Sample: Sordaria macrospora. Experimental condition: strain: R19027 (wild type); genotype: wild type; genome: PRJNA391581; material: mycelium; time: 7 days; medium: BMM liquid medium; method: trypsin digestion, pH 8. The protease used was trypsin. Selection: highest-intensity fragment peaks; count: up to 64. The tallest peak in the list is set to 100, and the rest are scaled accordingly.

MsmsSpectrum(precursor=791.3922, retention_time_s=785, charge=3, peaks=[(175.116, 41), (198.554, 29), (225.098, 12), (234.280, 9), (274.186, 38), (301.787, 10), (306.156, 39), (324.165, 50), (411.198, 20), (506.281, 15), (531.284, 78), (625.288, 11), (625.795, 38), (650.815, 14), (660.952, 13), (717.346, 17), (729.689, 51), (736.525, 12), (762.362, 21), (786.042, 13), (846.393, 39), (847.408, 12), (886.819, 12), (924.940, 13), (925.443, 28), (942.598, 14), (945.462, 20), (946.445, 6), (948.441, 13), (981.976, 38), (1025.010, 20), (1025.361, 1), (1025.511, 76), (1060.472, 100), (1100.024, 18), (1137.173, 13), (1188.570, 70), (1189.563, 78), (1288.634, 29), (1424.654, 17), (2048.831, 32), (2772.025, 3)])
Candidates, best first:
1. SVHSLASHEHVKDVEADQEVR [very strong]
Theoretical neutral mass: 2371.1516 Da
Matched intensity: 58%
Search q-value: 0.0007
Organism: Sordaria macrospora
Neutral mass: 2371.155 Da
Residues whose order the peaks leave open: S1-H3, A6-E9, H10-V11, A16-D17, Q18-E19
Marked peaks:
175.116 → y1
225.098 → int. HS
274.186 → y2
306.156 → b3-H2O
324.165 → b3
411.198 → b4
506.281 → b5-H2O
531.284 → y4
717.346 → y6
846.393 → y7
924.940 → y16++
925.443 → y16++ isotope
945.462 → y8
948.441 → b9
1025.010 → y18++
1060.472 → y9
1188.570 → y10
1189.563 → y10 isotope